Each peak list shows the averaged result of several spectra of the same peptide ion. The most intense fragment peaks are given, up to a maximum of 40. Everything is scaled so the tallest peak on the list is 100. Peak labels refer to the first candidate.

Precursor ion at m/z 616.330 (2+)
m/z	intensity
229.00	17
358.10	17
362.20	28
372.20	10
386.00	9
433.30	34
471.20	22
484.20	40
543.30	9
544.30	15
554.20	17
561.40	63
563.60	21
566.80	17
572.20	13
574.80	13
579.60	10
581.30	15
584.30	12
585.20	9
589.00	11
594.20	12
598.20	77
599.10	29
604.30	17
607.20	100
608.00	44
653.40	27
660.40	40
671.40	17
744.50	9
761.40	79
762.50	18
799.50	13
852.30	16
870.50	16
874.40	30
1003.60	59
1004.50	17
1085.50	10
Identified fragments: y3 362.20; y4 433.30; y5 561.40; y6 660.40; y7 761.40; y8 874.40; y9 1003.60; y10 2+ 566.80; b2 229.00; b3 358.10; b4 471.20; b5 572.20; b6 671.40; b7 799.50; b8 870.50; b10 1085.50; y5-H2O 543.30; b5-H2O 554.20; b6-H2O 653.40; y5-NH3 or a5 544.30; precursor-H2O 2+ 607.20; y7 isotope 762.50; y9 isotope 1004.50
Sequence: VEELTVQASQK - 0.99
Elemental formula: C52H90N14O20
Calculated mass: 1230.6456 Da
Protein's organism: Schizosaccharomyces pombe
Order taken from the database: S9-Q10

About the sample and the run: organism=Schizosaccharomyces pombe. Frag. method: CID. Fragment m/z values are accurate only to about 0.5.